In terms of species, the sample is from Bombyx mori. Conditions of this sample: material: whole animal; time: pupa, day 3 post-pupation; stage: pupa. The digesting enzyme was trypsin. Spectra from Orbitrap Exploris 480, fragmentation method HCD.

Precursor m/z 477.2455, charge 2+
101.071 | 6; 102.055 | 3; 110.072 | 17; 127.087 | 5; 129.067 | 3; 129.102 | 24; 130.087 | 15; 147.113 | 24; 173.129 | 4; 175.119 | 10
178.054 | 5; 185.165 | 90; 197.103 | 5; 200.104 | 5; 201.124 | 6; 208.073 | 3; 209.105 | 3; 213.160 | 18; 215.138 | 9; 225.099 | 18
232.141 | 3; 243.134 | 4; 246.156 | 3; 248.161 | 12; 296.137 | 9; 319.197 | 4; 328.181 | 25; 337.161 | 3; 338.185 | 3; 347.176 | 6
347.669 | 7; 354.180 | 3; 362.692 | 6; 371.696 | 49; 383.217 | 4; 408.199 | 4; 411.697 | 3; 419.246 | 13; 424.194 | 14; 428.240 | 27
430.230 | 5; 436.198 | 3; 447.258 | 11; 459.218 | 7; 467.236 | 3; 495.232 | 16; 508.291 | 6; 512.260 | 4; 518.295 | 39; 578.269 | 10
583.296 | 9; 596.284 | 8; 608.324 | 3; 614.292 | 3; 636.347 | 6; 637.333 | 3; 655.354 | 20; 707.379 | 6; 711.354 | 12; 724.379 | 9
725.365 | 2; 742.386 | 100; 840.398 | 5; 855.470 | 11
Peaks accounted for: 175.12 (y1), 246.16 (y2), 383.22 (y3), 512.26 (y4), 583.30 (y5), 711.35 (y6), 840.40 (y7), 243.13 (b2), 495.23 (y4-NH3), 347.18 (y6-H2O++), 347.67 (y6-NH3++), 411.70 (y7-H2O++), 215.14 (a2), 101.07 (Imm-Q), 102.06 (Imm-E), 110.07 (Imm-H)
Top hit: LEQAEHAR
Chance of being right: 90%
Modified residues: none | Chemical formula: C39H64N14O14 | Monoisotopic mass: 952.4726 Da | Matched intensity: 15% | Cleavages seen: 7 of 7 | Order not fixed by the main ion series: none
Likely co-fragmented peptide: VISHAQATK, charge 2, m/z 477.77; its peaks: 147.11 (y1), 213.16 (b2), 248.16 (y2), 319.20 (y3), 447.26 (y4), 508.29 (b5), 518.30 (y5), 636.35 (b6), 655.35 (y6), 742.39 (y7), 855.47 (y8)